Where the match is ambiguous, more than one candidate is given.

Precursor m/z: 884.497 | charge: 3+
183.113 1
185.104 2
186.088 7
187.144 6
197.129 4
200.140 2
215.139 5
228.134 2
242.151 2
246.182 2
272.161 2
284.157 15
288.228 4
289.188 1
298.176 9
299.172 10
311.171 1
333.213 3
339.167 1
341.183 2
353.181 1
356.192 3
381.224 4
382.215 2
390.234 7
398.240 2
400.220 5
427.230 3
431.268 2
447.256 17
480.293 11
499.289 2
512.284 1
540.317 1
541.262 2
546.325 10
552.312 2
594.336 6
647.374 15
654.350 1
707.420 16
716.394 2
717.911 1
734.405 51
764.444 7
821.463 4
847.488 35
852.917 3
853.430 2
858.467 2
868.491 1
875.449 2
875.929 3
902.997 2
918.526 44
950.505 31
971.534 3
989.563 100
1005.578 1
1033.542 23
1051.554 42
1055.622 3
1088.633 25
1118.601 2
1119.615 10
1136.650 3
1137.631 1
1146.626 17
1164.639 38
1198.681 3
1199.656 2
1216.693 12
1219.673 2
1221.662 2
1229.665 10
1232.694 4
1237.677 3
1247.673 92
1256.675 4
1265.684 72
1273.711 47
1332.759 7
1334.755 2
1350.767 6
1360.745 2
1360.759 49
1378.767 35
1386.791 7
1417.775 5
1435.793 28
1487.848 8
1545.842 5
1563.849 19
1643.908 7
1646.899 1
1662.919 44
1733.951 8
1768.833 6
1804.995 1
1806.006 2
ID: (+27.99)-RPVVNLGGETLTIGQVAAISTVGGSVK
P(correct): 55%
Next best: none in contention
Fragment matches: 989.563 y11, 1247.673 b12-H2O, 1265.684 b12, 734.405 y8, 1360.759 b13-H2O, 1273.711 y14, 918.526 y10, 1662.919 b16, 1051.554 b10, 1164.639 b11, 847.488 y9, 1378.767 b13, 950.505 b9, 1435.793 b14, 1088.633 y12, 1033.542 b10-H2O, 1563.849 b15, 1146.626 b11-H2O, 447.256 y5, 707.420 b6, 647.374 y7, 1216.693 y13, 480.293 b4, 546.325 y6, 299.172 IGQ internal, 1733.951 b17, 1487.848 y16, 1386.791 y15, 186.088 GQ internal, 764.444 b7, 390.234 y4, 594.336 b5, 187.144 TL-CO internal, 1350.767 a13, 1417.775 b14-H2O, 215.139 TL internal, 400.220 TIGQ internal, 1545.842 b15-H2O, 1256.675 y14-NH3, 821.463 b8, 197.129 PV internal, 381.224 b3, 1198.681 y13-H2O, 356.192 GQVA internal, 1136.650 a11, 333.213 y3, 902.997 b18 2+, 1806.006 b18 isotope, 1199.656 y13-NH3, 242.151 VAA internal, 272.161 TIG internal, 246.182 y2, 185.104 b1, 398.240 IGQV internal, 228.134 NL internal, 200.140 NL-CO internal, 716.394 y8-H2O, 1804.995 b18

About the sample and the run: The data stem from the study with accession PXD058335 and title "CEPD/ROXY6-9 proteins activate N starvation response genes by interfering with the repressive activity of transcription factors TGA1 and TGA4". The sample was sourced from Arabidopsis thaliana. Recorded for this sample: strain: Col-0; material: root; treatment: biotin 150 µM, 1 h; extract: streptavidin pull-down of biotinylated proteins. Proteolytic enzyme: trypsin. Measured on Q Exactive HF. Peaks come from MaxQuant's processed lists, in which most multiply charged fragments are given as 1+.